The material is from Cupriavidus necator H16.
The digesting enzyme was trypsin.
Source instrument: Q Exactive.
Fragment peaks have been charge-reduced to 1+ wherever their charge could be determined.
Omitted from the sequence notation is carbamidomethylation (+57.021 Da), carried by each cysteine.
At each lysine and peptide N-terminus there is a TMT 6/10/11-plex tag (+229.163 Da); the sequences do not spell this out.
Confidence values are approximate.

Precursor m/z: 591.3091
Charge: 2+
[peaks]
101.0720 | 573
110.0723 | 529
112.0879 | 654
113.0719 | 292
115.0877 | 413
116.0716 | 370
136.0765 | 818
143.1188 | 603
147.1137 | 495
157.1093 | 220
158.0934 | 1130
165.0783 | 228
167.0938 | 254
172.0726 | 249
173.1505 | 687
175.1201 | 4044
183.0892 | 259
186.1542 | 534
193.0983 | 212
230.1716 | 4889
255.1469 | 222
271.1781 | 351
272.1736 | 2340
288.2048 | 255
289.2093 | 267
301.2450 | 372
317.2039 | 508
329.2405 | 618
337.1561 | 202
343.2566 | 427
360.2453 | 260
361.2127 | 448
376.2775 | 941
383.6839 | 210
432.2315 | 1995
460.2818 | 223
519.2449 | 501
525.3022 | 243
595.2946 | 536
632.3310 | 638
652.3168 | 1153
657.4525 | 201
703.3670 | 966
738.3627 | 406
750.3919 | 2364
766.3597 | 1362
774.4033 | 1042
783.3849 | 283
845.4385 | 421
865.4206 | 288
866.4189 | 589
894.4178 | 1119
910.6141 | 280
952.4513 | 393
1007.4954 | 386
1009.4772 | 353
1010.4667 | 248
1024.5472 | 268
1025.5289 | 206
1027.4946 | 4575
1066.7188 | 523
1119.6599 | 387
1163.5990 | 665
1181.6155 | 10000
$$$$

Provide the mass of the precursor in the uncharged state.
A neutral mass of 1180.604 Da follows from (m/z − 1.00728) × 2.

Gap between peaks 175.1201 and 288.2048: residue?
The gap amounts to 113.0847; the matching residue is leucine or isoleucine (L/I) at residue mass 113.0841.

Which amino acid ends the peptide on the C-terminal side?
Arginine, written R.

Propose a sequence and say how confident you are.
SDYGNQLR
Certainty: high, 99%

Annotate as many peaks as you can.
101.0720 imm Q
112.0879 imm R-NH3
136.0765 imm Y
157.1093 y1-H2O
158.0934 y1-NH3
175.1201 y1
230.1716 intact tag
271.1781 y2-NH3
288.2048 y2
289.2093 a1
317.2039 b1
432.2315 b2
595.2946 b3
652.3168 b4
738.3627 a5
750.3919 y6
766.3597 b5
865.4206 y7
866.4189 a6
894.4178 b6
1007.4954 b7
1181.6155 prec

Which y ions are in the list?
y1, y2, y6 and y7.

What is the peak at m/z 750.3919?
The peak at m/z 750.3919 comes from y6, that is, the last 6 residues (YGNQLR), charge 1+.